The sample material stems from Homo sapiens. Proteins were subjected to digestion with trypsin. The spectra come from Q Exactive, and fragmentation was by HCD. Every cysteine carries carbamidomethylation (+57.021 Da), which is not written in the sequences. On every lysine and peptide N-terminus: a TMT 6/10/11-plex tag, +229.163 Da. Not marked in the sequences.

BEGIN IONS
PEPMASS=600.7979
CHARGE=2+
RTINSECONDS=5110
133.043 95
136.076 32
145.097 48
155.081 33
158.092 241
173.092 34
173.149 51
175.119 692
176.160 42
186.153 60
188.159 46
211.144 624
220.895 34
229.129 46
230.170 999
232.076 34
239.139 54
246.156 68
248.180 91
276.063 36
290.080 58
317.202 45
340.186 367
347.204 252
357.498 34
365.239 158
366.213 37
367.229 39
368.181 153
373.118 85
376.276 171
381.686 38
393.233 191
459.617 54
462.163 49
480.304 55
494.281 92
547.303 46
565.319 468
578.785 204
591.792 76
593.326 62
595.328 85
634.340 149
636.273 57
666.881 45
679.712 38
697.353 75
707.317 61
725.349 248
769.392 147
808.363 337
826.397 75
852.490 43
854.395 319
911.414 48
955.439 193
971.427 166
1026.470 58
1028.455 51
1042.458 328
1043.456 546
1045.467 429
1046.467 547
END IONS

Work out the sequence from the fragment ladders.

With a charge of 2+, the precursor at m/z 600.7979 amounts to 1199.581 Da as a neutral molecule.

y ladder, starting at 19.018 for water plus a proton, read from the C-terminus:
y1 175.119: +156.101 = R
y2 246.156: +71.037 = A
y3 347.204: +101.048 = T
y5 636.273: +289.069 = a gap consistent with C(+57.02) + E
y6 707.317: +71.044 = A
y7 808.363: +101.046 = T
MH+ - last y ion: 392.23 = Y with the terminal +229.16

Take a proton (1.007) as the start and read the b series from the N-terminus:
b1 393.233: +392.226 = Y with the terminal +229.16
b2 494.281: +101.048 = T
b3 565.319: +71.038 = A
b4 725.349: +160.030 = C(+57.02)
b5 854.395: +129.046 = E
b6 955.439: +101.044 = T
b7 1026.470: +71.031 = A
Between the last b ion and the whole peptide (MH+ - H2O): 156.11 = R

The spectrum is assigned to YTACETAR, calculated mass 1199.581 Da.

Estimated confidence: very high, 99%
Peak assignments: 230.170 [intact tag] | 175.119 [y1+] | 565.319 [b3+] | 808.363 [y7+] | 854.395 [b5+] | 347.204 [y3+] | 725.349 [b4+] | 158.092 [y1-NH3+] | 955.439 [b6+] | 393.233 [b1+] | 365.239 [a1+] | 133.043 [imm. C(cam)] | 494.281 [b2+] | 591.792 [precursor-H2O++] | 697.353 [a4+] | 826.397 [a5+] | 246.156 [y2+] | 707.317 [y6+] | 1026.470 [b7+] | 636.273 [y5+] | 462.163 [internal-TACE] | 547.303 [b3-H2O+] | 229.129 [y2-NH3+] | 136.076 [imm. Y]